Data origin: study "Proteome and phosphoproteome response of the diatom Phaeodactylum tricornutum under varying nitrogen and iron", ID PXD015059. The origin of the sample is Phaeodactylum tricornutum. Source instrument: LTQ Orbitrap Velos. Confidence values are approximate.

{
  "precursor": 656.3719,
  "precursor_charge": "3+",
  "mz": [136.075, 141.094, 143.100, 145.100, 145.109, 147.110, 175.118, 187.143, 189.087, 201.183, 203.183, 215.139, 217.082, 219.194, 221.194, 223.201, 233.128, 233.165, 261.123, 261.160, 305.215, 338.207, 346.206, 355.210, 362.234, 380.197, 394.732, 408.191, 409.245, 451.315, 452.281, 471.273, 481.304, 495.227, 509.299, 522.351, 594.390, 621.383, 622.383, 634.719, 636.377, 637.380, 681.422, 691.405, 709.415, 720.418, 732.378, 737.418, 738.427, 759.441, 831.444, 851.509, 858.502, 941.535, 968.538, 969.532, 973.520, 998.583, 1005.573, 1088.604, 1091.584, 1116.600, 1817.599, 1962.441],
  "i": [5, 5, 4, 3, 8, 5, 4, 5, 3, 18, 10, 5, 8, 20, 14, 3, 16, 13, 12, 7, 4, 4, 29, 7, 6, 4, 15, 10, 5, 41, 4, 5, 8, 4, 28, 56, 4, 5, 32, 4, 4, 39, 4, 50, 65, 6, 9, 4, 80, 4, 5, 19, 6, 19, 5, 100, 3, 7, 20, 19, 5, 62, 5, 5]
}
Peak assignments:
451.315,y1+
522.351,y2+
637.380,y3+
738.427,y4+
851.509,y5+
998.583,y6+
362.234,b1+
509.299,b2+
622.383,b3+
709.415,b4+
969.532,b6+
1116.600,b7+
720.418,y4-H2O+
691.405,b4-H2O+
481.304,a2+
594.390,a3+
681.422,a4+
941.535,a6+
1088.604,a7+
187.143,internal IT-CO
189.087,internal TD-CO
215.139,internal IT
217.082,internal TD
233.128,internal PY-CO
233.165,internal FI-CO
261.123,internal PY
261.160,internal FI
408.191,internal PYF
495.227,internal SPYF
136.075,imm Y
305.215,tag ion
Suggested sequence: [+304.2054]-GFISPYFITDAK[+304.2054]
Posterior probability: 99%
Formula: C80[13C]14H143N19[15N]2O24
Calculated mass: 1966.1025 Da
Mass error: -4.4 ppm
Explained intensity: 74%
Cleavages seen: 10 of 11
Order not fixed by the main ion series: P5-Y6